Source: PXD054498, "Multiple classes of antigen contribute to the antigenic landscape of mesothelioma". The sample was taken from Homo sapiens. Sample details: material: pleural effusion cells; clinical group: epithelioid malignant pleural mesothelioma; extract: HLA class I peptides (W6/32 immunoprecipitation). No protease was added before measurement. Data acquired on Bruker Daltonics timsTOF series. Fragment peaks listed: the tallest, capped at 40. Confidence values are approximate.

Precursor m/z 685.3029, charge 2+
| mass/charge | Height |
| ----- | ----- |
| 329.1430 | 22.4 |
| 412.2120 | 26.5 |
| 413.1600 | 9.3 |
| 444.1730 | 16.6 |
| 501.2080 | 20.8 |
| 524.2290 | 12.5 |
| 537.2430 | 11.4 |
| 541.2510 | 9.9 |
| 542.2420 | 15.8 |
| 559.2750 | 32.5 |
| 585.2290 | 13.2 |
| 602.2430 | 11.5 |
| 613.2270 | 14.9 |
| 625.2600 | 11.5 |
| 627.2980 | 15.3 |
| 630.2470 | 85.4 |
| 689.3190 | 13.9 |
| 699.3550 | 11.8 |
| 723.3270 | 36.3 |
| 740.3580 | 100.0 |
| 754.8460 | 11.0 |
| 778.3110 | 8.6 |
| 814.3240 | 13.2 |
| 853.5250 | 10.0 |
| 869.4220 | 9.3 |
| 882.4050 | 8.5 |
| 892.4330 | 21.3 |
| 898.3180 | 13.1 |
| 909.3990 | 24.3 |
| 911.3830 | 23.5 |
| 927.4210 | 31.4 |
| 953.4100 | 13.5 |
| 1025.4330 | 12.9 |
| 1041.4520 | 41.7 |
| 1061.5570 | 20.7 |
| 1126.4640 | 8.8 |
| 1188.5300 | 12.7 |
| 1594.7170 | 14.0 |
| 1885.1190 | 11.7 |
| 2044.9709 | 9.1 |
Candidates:
1) AEWNEPSINFY: confident
Error: -5.4 ppm
Explained intensity: 54%
Backbone bonds with an ion: 6 of 10
Protein match: Diamine acetyltransferase 1 (SAT1, P21673)
Residues: 130-140
Order taken from the database: A1-N4, P6-S7
Labelled peaks:
mz,ion
740.3580,y6
630.2470,b5
1041.4520,b9
723.3270,y6-NH3
927.4210,b8
412.2120,internal-PSIN
909.3990,b8-H2O
329.1430,y2
501.2080,b4
613.2270,b5-NH3
814.3240,b7
1188.5300,b10
869.4220,y7